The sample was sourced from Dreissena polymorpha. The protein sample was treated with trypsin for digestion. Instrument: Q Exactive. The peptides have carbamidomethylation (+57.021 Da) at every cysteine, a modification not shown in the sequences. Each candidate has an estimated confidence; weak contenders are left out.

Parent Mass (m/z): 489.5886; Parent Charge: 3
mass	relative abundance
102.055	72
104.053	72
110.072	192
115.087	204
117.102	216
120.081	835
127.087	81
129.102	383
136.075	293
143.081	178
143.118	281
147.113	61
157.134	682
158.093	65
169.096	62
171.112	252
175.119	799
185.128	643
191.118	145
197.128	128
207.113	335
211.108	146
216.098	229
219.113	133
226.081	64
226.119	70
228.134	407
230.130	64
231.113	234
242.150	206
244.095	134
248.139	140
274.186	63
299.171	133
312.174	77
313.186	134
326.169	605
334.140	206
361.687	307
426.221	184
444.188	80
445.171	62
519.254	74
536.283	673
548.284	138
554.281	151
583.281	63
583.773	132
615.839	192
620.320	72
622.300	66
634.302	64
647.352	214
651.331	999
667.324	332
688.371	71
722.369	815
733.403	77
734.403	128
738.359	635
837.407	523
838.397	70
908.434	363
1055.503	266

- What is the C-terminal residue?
  R, arginine.

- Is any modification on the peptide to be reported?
  None.

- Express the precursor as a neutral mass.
  From (m/z − 1.00728) × 3 we get 1465.744 Da.

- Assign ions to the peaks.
  - 110.072: Imm-H
- 120.081: Imm-F
- 143.118: int AV-CO
- 157.134: a2
- 158.093: y1-NH3
- 169.096: int AP
- 171.112: int AV
- 175.119: y1
- 185.128: b2
- 191.118: int FA-CO
- 219.113: int FA
- 226.119: int PQ
- 228.134: int VQ
- 299.171: int AVQ
- 312.174: y2
- 326.169: y5++
- 334.140: int FAD
- 361.687: y6++
- 426.221: y3
- 519.254: y9-H2O++
- 554.281: y4
- 583.281: y10-H2O++
- 583.773: y10-NH3++
- 634.302: y5-NH3
- 651.331: y5
- 722.369: y6
- 908.434: y8
- 1055.503: y9

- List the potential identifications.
  LAVQFADAPQNHR [99%]
Probably mixed in: AAVAMPYTR/2 at m/z 490.25, with b2 143.081, b3 242.150, b4 313.186, y4 536.283, y5 667.324, y6 738.359